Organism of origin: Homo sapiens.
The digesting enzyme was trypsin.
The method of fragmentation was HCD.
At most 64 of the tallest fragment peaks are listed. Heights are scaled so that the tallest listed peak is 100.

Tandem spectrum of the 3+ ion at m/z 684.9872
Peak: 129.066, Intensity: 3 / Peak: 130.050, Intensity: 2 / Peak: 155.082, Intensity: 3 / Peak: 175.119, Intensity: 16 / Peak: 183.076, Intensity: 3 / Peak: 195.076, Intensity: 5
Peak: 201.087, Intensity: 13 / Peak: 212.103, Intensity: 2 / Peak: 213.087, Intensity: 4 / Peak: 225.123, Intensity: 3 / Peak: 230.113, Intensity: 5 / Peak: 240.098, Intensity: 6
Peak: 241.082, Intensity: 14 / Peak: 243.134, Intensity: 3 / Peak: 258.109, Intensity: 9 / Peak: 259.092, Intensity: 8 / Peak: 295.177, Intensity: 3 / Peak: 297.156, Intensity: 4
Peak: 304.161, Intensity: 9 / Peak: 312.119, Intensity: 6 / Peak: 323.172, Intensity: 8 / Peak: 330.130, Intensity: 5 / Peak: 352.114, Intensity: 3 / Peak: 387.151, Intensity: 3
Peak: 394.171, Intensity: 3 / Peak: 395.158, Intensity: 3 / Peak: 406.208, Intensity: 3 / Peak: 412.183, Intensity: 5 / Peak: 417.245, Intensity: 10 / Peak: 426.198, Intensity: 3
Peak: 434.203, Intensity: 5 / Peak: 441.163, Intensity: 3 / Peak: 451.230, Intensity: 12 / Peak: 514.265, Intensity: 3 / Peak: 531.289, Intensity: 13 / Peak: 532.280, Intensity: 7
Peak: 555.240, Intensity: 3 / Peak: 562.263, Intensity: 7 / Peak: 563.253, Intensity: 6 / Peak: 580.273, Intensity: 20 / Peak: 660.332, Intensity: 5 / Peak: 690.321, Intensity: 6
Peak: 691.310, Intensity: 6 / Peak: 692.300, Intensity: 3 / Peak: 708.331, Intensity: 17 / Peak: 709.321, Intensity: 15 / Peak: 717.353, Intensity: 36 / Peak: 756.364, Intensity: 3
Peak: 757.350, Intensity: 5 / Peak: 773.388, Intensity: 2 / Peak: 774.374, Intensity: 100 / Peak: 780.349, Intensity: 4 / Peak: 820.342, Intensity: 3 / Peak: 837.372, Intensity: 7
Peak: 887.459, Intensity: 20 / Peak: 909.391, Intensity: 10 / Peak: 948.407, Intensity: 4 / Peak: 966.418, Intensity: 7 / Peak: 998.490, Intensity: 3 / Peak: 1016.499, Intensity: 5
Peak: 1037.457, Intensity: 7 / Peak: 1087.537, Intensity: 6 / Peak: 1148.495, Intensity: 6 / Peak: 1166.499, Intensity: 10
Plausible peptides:
  QEPGPAQEEAELGGQ[Deamidated]NLER (prob. 0.90)
  QEPGPAQEEAELGGQN[Deamidated]LER (prob. 0.10)
Too few site-determining ions to place the modification firmly.
Chemical formula: C84H133N25O35
Monoisotopic mass: 2051.9396 Da
Share of listed intensity explained: 85%
Source protein: Break repair meiotic recombinase recruitment factor 1 (BRME1, Q0VDD7)
Position in protein: 450-468
Taxon: Homo sapiens
Measured neutral mass: 2051.940 Da
Order not fixed by the main ion series: Q1-E2, P3-G4, P5-A6
Assignments, taking the likeliest candidate: 175.119 (y1); 304.161 (y2); 417.245 (y3); 531.289 (y4); 660.332 (y5); 717.353 (y6); 774.374 (y7); 887.459 (y8); 1016.499 (y9); 1087.537 (y10); 258.109 (b2); 412.183 (b4); 580.273 (b6); 708.331 (b7); 837.372 (b8); 966.418 (b9); 1037.457 (b10); 1166.499 (b11); 514.265 (y4-NH3); 756.364 (y7-H2O); 757.350 (y7-NH3); 998.490 (y9-H2O); 240.098 (b2-H2O); 241.082 (b2-NH3); 394.171 (b4-H2O); 395.158 (b4-NH3); 562.263 (b6-H2O); 690.321 (b7-H2O); 691.310 (b7-NH3); 820.342 (b8-NH3); 948.407 (b9-H2O); 1148.495 (b11-H2O); 230.113 (a2); 155.082 (int(PG)); 183.076 (int(EA-H2O)); 201.087 (int(EA)); 225.123 (int(EL-H2O)); 243.134 (int(EL)); 259.092 (int(EE)); 297.156 (int(PAQ)); 312.119 (int(EEA-H2O)); 323.172 (int(PGPA)); 330.130 (int(EEA)); 387.151 (int(QEE)); 426.198 (int(PAQE)); 451.230 (int(PGPAQ)); 555.240 (int(PAQEE))